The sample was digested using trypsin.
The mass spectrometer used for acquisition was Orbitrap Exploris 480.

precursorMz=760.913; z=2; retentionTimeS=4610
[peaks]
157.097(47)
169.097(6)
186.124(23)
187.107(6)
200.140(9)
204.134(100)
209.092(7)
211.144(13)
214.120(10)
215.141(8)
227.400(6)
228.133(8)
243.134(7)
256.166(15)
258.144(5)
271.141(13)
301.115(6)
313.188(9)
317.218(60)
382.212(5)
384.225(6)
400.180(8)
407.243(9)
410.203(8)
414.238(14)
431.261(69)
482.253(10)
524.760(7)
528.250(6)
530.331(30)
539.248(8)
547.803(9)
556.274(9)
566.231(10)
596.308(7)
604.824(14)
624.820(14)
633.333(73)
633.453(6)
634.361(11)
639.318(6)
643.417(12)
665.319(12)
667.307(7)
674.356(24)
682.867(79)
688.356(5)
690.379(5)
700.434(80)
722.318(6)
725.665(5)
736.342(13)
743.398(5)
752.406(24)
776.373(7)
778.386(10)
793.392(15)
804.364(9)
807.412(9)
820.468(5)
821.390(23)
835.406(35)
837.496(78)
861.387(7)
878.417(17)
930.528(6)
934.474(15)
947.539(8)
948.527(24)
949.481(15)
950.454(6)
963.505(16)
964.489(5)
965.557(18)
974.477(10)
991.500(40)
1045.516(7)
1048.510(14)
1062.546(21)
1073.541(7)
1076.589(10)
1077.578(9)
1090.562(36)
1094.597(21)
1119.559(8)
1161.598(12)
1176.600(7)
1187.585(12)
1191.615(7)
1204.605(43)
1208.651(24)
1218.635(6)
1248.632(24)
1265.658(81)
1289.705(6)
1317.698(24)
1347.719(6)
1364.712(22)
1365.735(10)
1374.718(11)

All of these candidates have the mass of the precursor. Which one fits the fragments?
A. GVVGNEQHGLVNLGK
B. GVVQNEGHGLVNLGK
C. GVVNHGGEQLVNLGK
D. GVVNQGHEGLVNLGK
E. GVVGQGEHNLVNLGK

Result: A, GVVGNEQHGLVNLGK.

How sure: 99%
Marked peaks:
ion	m/z
y2	204.134
y3	317.218
y4	431.261
y5	530.331
y6	643.417
y7	700.434
y8	837.496
y9	965.557
y10	1094.597
y10^2+	547.803
y11	1208.651
y11^2+	604.824
y12	1265.658
y12^2+	633.333
y13	1364.712
y13^2+	682.867
b2	157.097
b3	256.166
b4	313.188
b6	556.274
b8	821.390
b9	878.417
b10	991.500
b11	1090.562
b12	1204.605
b13	1317.698
b14	1374.718
y2-H2O	186.124
y2-NH3	187.107
y4-NH3	414.238
y8-NH3	820.468
y9-NH3	948.527
y10-H2O	1076.589
y10-NH3	1077.578
y11-NH3	1191.615
y11-NH3^2+	596.308
y12-NH3	1248.632
y12-NH3^2+	624.820
y13-NH3	1347.719
y13-NH3^2+	674.356
b5-NH3	410.203
b6-NH3	539.248
b7-NH3	667.307
b8-NH3	804.364
b9-NH3	861.387
b10-NH3	974.477
b11-NH3	1073.541
b12-NH3	1187.585
a8	793.392
a10	963.505
a13	1289.705
p-NH3^2+	752.406
internal NL-CO	200.140
internal VN	214.120
internal NL	228.133
internal VGN	271.141
internal GNE	301.115
internal GLVN	384.225
internal VGNE	400.180
internal HGLV	407.243